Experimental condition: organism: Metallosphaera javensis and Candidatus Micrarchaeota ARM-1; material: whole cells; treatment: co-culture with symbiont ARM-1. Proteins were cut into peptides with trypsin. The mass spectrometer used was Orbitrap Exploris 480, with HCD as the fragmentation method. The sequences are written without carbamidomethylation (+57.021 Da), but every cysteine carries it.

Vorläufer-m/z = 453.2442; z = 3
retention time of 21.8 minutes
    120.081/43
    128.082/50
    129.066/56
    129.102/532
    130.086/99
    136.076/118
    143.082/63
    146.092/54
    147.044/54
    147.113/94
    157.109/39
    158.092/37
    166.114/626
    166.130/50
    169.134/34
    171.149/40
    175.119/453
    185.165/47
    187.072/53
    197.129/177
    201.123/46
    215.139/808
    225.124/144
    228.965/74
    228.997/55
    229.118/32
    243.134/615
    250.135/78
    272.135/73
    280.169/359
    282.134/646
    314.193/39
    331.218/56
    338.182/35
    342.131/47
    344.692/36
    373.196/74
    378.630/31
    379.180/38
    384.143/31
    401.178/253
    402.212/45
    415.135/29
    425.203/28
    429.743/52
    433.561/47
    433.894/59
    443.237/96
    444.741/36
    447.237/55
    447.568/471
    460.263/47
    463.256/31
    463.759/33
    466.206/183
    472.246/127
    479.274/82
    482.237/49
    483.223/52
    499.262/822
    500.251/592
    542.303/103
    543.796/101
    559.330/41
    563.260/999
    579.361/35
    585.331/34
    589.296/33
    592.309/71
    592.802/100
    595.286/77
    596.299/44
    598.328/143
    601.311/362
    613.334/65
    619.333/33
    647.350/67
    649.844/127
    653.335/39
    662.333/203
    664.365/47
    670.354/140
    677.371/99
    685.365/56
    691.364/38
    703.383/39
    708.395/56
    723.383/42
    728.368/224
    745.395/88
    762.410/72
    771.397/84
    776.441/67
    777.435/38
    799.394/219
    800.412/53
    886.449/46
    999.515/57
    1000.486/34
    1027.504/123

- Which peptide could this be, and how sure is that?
  RDEVIGEVERR [near certain]

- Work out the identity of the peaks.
  y1 175.119; y2 331.218; y2++ 166.114; y3 460.263; y4 559.330; y4++ 280.169; y5++ 344.692; y6 745.395; y7++ 429.743; y8++ 479.274; y9++ 543.796; y10++ 601.311; b2 272.135; b3 401.178; b4 500.251; b5 613.334; b6 670.354; b7 799.394; b9 1027.504; b10++ 592.309; y1-H2O 157.109; y1-NH3 158.092; y2-NH3 314.193; y3-NH3 443.237; y4-NH3 542.303; y6-NH3 728.368; y10-NH3++ 592.802; b4-H2O 482.237; b4-NH3 483.223; b5-NH3 596.299; a5 585.331; a7 771.397; a9 999.515; precursor-H2O+++ 447.237; precursor-NH3+++ 447.568

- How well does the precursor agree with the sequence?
  A theoretical m/z of 453.2443 puts the error at -0.2 ppm.

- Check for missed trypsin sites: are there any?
  The number of missed sites is 2: after R1 and R10.